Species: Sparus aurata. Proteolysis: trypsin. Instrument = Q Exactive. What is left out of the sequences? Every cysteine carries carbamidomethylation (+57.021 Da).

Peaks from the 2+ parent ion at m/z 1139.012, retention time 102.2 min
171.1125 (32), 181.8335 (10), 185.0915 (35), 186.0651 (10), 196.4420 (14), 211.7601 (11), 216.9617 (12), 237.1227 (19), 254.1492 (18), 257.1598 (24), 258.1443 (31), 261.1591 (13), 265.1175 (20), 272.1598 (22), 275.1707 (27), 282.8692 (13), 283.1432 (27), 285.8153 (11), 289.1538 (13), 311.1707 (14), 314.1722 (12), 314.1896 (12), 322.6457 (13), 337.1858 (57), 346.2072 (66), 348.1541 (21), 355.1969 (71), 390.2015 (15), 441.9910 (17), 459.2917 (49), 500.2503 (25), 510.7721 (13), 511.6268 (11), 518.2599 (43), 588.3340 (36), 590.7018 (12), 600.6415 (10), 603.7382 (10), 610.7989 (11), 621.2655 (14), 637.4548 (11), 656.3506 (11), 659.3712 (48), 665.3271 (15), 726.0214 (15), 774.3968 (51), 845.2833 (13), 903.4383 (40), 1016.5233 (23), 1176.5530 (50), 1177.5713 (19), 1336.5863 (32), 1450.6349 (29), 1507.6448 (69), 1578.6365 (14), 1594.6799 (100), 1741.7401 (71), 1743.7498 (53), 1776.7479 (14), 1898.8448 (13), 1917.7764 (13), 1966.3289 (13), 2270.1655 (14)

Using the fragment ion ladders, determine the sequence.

The precursor has m/z 1139.012 and charge 2+, which gives a neutral mass of 2276.009 Da.

For the y series, read from the C-terminus and start from water plus a proton (19.018):
y2 275.1707: +256.1529 = possibly K + Q
y3 346.2072: +71.0365 = A
y4 459.2917: +113.0845 = L/I
y5 588.3340: +129.0423 = E
y6 659.3712: +71.0372 = A
y7 774.3968: +115.0256 = D
y8 903.4383: +129.0415 = E
y9 1016.5233: +113.0850 = L/I
y10 1176.5530: +160.0297 = C(+57.02)
y11 1336.5863: +160.0333 = C(+57.02)
y12 1450.6349: +114.0486 = N
y13 1507.6448: +57.0099 = G
y14 1594.6799: +87.0351 = S
y15 1741.7401: +147.0602 = F
Final y -> MH+: 535.28 = a gap of unknown composition

Beginning at a proton (1.007), read the b ions from the N-terminus:
b2 171.1125: +170.1052 = possibly A + V, or G + L/I
b3 272.1598: +101.0473 = T

From b 272.1598, y 1741.7401 and the neutral mass: 264.12 = possibly T + Y

The steps fix [170.1052]T[264.12]FSGNCCLEDAELA[256.1529], where a mass stands for residues that they leave open. L = Leu or Ile.

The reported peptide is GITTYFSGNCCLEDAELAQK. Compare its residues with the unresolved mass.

170.1052 = GI (calculated 170.106)
264.12 = TY (calculated 264.111)
256.1529 = QK (calculated 256.154)
Calculated mass 2276.009 Da; observed 2276.009 Da.

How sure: 0.99
Assignments: 171.1125 b2, 237.1227 int TY-CO, 254.1492 b3-H2O, 257.1598 y2-H2O, 258.1443 y2-NH3, 265.1175 int TY, 272.1598 b3, 275.1707 y2, 314.1722 int AEL, 346.2072 y3, 355.1969 b4-H2O, 459.2917 y4, 518.2599 b5-H2O, 588.3340 y5, 659.3712 y6, 665.3271 b6-H2O, 774.3968 y7, 903.4383 y8, 1016.5233 y9, 1176.5530 y10, 1336.5863 y11, 1450.6349 y12, 1507.6448 y13, 1594.6799 y14, 1741.7401 y15